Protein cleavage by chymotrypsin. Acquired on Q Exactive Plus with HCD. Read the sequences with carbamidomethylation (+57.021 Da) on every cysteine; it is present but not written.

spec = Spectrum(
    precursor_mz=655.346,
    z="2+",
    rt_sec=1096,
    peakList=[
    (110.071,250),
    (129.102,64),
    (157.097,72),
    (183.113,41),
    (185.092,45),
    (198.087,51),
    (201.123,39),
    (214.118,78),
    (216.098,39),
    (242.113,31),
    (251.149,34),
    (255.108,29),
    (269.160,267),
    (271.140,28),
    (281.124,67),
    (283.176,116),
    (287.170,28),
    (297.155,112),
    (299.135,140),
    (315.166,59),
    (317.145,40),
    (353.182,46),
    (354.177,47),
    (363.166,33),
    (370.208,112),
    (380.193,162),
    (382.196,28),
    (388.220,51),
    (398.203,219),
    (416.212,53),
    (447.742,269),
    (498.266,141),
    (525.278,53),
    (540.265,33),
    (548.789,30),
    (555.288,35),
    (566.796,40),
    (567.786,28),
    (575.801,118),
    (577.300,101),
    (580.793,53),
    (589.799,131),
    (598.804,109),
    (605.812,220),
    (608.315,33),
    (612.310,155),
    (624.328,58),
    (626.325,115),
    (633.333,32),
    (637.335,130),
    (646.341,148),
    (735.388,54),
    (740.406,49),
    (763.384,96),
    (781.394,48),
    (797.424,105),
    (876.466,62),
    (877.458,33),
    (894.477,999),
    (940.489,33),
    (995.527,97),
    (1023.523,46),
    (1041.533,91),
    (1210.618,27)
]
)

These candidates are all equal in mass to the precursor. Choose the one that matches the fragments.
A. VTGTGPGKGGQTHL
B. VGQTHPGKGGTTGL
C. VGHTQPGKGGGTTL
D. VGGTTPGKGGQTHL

D

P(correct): 0.99
Identified fragments:
110.07,imm. H
129.10,a2
157.10,b2
198.09,GGT-18 internal
214.12,b3
216.10,GGT internal
251.15,y2-18
269.16,y2
283.18,PGK internal
287.17,a4
297.16,b4-18
315.17,b4
317.15,GGTT internal
370.21,y3
388.22,a5
398.20,b5-18
416.21,b5
447.74,y9^2
498.27,y4
525.28,PGKGGQ internal
548.79,y11^2
555.29,y5
577.30,y12^2
580.79,b13-18^2
589.80,b13^2
605.81,y13^2
612.31,y6
646.34,precursor-18^2
740.41,y7
797.42,y8
876.47,y9-18
877.46,y9-17
894.48,y9
940.49,b11
995.53,y10
1023.52,b12-18
1041.53,b12
1210.62,y13